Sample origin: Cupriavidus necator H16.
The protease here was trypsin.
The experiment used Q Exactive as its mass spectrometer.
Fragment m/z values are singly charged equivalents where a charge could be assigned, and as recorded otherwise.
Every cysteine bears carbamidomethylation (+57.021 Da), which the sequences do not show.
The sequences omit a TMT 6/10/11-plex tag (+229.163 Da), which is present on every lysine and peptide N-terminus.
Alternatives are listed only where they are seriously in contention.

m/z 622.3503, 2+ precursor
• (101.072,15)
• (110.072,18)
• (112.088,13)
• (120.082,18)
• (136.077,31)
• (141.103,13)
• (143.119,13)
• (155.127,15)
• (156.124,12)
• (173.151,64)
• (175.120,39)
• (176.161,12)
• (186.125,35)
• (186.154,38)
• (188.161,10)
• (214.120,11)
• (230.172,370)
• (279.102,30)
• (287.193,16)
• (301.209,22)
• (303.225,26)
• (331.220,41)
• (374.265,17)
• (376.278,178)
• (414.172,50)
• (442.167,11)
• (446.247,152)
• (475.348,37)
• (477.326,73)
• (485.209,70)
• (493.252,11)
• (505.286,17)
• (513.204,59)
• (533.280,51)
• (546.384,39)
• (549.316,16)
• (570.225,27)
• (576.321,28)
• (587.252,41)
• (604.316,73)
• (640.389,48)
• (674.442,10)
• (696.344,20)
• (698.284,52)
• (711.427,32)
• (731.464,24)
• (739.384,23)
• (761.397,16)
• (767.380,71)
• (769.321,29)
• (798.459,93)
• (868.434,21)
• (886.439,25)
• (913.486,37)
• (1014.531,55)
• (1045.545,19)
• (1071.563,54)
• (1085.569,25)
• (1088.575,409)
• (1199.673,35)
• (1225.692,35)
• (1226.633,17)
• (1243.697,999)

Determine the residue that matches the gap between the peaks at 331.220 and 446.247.
Gap: 115.027 | Match: aspartate (D) | Residue mass: 115.027

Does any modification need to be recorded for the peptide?
No modifications to list.

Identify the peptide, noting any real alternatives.
TDSAYTK
Confidence: 0.99

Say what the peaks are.
136.08 is immonium Y, 230.17 is tag ion, 303.23 is a1, 331.22 is b1, 376.28 is y1, 446.25 is b2, 477.33 is y2, 505.29 is a3, 533.28 is b3, 576.32 is a4, 604.32 is b4, 640.39 is y3, 711.43 is y4, 739.38 is a5, 767.38 is b5, 798.46 is y5, 868.43 is b6, 913.49 is y6, 1243.70 is precursor

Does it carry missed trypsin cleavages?
Missed cleavages: none.

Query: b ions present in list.
b1, b2, b3, b4, b5 and b6.

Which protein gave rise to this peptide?
Aspartokinase (lysC, Q0KCA5), residues 104 to 110.